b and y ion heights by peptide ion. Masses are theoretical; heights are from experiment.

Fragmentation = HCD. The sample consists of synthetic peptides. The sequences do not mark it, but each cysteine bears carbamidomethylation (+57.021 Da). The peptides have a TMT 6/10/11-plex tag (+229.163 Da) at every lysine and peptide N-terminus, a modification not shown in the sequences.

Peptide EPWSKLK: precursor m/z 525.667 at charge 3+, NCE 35
-----
[359.213,58] = b(1);
[376.276,12] = y(1);
[423.812,3] = y(3) 2+;
[456.266,2] = b(2);
[467.328,9] = y(4) 2+;
[489.360,7] = y(2);
[543.821,5] = b(5) 2+;
[560.368,6] = y(5) 2+;
[600.363,5] = b(6) 2+;
[608.895,100] = y(6) 2+;
[642.345,2] = b(3);
[729.377,1] = b(4);
[933.650,2] = y(4)
-----

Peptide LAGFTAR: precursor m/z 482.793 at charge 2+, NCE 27
-----
[175.119,100] = y(1);
[246.156,6] = y(2);
[343.254,36] = b(1);
[347.204,3] = y(3);
[414.291,17] = b(2);
[471.313,10] = b(3);
[494.272,2] = y(4);
[551.294,14] = y(5);
[618.381,21] = b(4);
[622.331,30] = y(6);
[719.429,27] = b(5);
[790.466,29] = b(6)
-----

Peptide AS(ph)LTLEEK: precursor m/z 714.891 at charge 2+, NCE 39
-----
[301.207,87] = b(1);
[376.276,100] = y(1);
[468.206,7] = b(2);
[505.318,69] = y(2);
[634.361,44] = y(3);
[747.445,34] = y(4);
[848.493,37] = y(5);
[961.577,17] = y(6)
-----

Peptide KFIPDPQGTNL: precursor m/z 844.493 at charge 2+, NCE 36
-----
[246.145,4] = y(2);
[530.334,100] = b(5) 2+;
[578.860,2] = b(6) 2+;
[587.428,10] = b(1);
[629.325,6] = y(6);
[642.889,7] = b(7) 2+;
[671.400,5] = b(8) 2+;
[721.924,2] = b(9) 2+;
[734.497,13] = b(2);
[778.945,2] = b(10) 2+;
[841.405,1] = y(8);
[847.581,14] = b(3);
[1059.660,14] = b(5);
[1284.772,1] = b(7)
-----

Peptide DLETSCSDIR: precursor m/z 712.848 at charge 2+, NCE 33
-----
[175.119,35] = y(1);
[288.203,100] = y(2);
[345.197,31] = b(1);
[458.281,11] = b(2);
[490.262,1] = y(4);
[587.324,23] = b(3);
[650.293,2] = y(5);
[688.371,12] = b(4);
[737.325,7] = y(6);
[775.404,11] = b(5);
[838.372,16] = y(7);
[935.434,6] = b(6);
[967.415,13] = y(8);
[1022.466,7] = b(7);
[1080.499,31] = y(9);
[1137.493,96] = b(8);
[1250.577,11] = b(9)
-----

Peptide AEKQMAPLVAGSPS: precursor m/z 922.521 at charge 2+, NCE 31
-----
[203.103,61] = y(2);
[290.135,8] = y(3);
[301.207,2] = b(1);
[347.156,1] = y(4);
[418.193,3] = y(5);
[430.250,2] = b(2);
[517.262,2] = y(6);
[607.852,13] = b(7) 2+;
[664.394,84] = b(8) 2+;
[713.928,100] = b(9) 2+;
[727.398,7] = y(8);
[749.447,69] = b(10) 2+;
[777.958,57] = b(11) 2+;
[787.508,2] = b(3);
[798.436,2] = y(9);
[821.474,84] = b(12) 2+;
[870.000,1] = b(13) 2+;
[915.566,4] = b(4);
[1046.607,8] = b(5);
[1117.644,22] = b(6);
[1327.781,4] = b(8);
[1426.849,5] = b(9);
[1497.886,2] = b(10);
[1554.908,2] = b(11);
[1641.940,2] = b(12)
-----

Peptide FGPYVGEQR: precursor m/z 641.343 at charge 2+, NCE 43
-----
[175.119,100] = y(1);
[303.178,91] = y(2);
[377.239,40] = b(1);
[432.220,3] = y(3);
[434.260,52] = b(2);
[489.242,14] = y(4);
[531.313,5] = b(3);
[588.310,8] = y(5);
[694.376,48] = b(4);
[751.373,5] = y(6);
[793.445,15] = b(5);
[848.426,12] = y(7);
[850.466,18] = b(6);
[905.448,23] = y(8);
[979.509,9] = b(7)
-----

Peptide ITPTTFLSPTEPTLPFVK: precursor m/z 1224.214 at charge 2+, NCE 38
-----
[343.254,39] = b(1);
[376.276,43] = y(1);
[444.302,48] = b(2);
[475.344,19] = y(2);
[622.413,4] = y(3);
[642.402,10] = b(4);
[719.465,100] = y(4);
[743.450,17] = b(5);
[832.549,10] = y(5);
[890.518,24] = b(6);
[933.597,1] = y(6);
[1003.603,24] = b(7);
[1030.650,27] = y(7);
[1090.635,25] = b(8);
[1159.692,2] = y(8);
[1260.740,1] = y(9);
[1288.735,2] = b(10);
[1357.793,10] = y(10);
[1417.778,8] = b(11);
[1444.825,5] = y(11);
[1557.909,1] = y(12);
[1615.878,1] = b(13);
[1728.962,1] = b(14)
-----

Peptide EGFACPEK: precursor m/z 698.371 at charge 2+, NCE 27
-----
[359.213,69] = b(1);
[376.276,73] = y(1);
[416.234,21] = b(2);
[563.303,47] = b(3);
[602.371,100] = y(3);
[634.340,38] = b(4);
[762.402,43] = y(4);
[794.370,79] = b(5);
[833.439,39] = y(5);
[980.507,10] = y(6);
[1020.466,28] = b(7);
[1037.529,33] = y(7)
-----

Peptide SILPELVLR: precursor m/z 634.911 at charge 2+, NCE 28
-----
[175.119,100] = y(1);
[288.203,8] = y(2);
[317.202,44] = b(1);
[387.271,4] = y(3);
[430.286,38] = b(2);
[500.355,86] = y(4);
[543.370,79] = b(3);
[726.451,47] = y(6);
[769.466,65] = b(5);
[839.535,23] = y(7);
[882.550,24] = b(6);
[952.619,15] = y(8);
[981.618,30] = b(7);
[1094.702,31] = b(8)
-----

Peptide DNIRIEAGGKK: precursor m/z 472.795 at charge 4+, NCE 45
-----
[264.190,3] = y(3) 3+;
[345.197,53] = b(1);
[364.716,24] = b(4) 2+;
[367.270,2] = y(2) 2+;
[376.276,69] = y(1);
[395.781,3] = y(3) 2+;
[424.292,23] = y(4) 2+;
[459.240,100] = b(2);
[459.810,42] = y(5) 2+;
[477.313,3] = y(9) 3+;
[485.780,11] = b(6) 2+;
[515.328,20] = y(10) 3+;
[524.332,31] = y(6) 2+;
[549.809,4] = b(8) 2+;
[572.324,39] = b(3);
[580.874,24] = y(7) 2+
-----

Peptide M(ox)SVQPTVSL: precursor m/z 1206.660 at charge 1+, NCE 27
-----
[377.206,9] = b(1);
[464.238,6] = b(2);
[516.303,9] = y(5);
[563.306,25] = b(3);
[644.361,7] = y(6);
[691.365,100] = b(4);
[788.417,2] = b(5);
[889.465,15] = b(6);
[988.534,40] = b(7);
[1075.566,14] = b(8)
-----

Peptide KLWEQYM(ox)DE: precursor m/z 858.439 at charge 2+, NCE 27
-----
[148.060,2] = y(1);
[263.087,4] = y(2);
[410.123,19] = y(3);
[508.321,39] = b(4) 2+;
[572.350,73] = b(5) 2+;
[573.186,12] = y(4);
[587.428,24] = b(1);
[653.882,92] = b(6) 2+;
[700.512,16] = b(2);
[701.245,4] = y(5);
[727.399,61] = b(7) 2+;
[784.913,100] = b(8) 2+;
[830.287,2] = y(6);
[886.591,16] = b(3);
[1015.634,24] = b(4);
[1016.367,2] = y(7);
[1129.451,1] = y(8);
[1143.693,20] = b(5);
[1306.756,9] = b(6)
-----